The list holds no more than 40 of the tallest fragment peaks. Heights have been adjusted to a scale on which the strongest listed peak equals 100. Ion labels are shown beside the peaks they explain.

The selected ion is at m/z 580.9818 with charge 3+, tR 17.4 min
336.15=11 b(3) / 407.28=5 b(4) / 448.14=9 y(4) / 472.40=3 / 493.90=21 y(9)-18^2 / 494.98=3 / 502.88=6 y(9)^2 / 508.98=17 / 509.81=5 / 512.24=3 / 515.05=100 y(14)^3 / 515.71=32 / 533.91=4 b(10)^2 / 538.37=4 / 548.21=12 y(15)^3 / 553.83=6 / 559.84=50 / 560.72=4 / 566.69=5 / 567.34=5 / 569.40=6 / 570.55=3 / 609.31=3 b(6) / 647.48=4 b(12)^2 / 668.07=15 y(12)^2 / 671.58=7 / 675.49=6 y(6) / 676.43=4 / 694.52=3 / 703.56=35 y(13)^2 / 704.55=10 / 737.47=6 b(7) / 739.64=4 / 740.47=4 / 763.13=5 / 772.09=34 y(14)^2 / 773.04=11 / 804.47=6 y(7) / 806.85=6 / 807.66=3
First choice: VVHASDKTVEVKPGM[+15.9949]K
How sure: 95%
Mods: oxidation on M15
Formula: C75H129N21O24S
Calculated monoisotopic mass: 1739.9240 Da
Precursor mass error: -0.2 ppm
Share of listed intensity explained: 58%
Protein: Histone acetyltransferase p300 (EP300, Q09472)
Location: 1325-1340
Species: Homo sapiens
Order not fixed by the main ion series: S5-D6, T8-V9, V11-K12, P13-K16

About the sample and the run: Digestion: trypsin. These are CID spectra acquired on LTQ Orbitrap Elite. Fragment m/z values are accurate only to about 0.5.